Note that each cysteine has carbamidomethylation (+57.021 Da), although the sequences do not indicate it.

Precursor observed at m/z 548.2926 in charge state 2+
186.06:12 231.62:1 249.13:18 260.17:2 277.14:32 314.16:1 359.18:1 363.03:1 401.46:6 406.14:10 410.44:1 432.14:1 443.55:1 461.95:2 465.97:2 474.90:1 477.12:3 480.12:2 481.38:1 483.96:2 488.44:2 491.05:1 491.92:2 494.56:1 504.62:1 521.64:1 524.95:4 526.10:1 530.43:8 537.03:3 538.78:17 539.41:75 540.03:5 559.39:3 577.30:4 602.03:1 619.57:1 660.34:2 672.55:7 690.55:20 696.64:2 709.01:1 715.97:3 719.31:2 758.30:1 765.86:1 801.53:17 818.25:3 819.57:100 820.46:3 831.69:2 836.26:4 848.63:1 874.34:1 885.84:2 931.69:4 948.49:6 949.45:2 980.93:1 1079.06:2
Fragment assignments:
260.17: y2+
577.30: y5+
690.55: y6+
819.57: y7+
948.49: y8+
277.14: b2+
406.14: b3+
836.26: b7+
559.39: y5-H2O+
801.53: y7-H2O+
719.31: b6-H2O+
818.25: b7-H2O+
249.13: a2+
539.41: prec-H2O++
820.46: y7+ M+1
Putative peptide: FEELSMVLK - 99%
PTMs: none
Theoretical neutral mass: 1094.5682 Da
Explained intensity: 71%
Backbone bonds with an ion: 5 of 8
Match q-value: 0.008
Precursor neutral mass: 1094.571 Da

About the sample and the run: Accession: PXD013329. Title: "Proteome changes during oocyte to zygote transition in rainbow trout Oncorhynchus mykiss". Sample from Oncorhynchus mykiss. Sample details: material: egg; extract: 1% SDS lysate, in-gel trypsin digest. Cleaved with trypsin. The fragmentation method was CID, and the measurements were made on LTQ Orbitrap Elite. Low-resolution MS/MS; allow 0.5 m/z on fragment masses.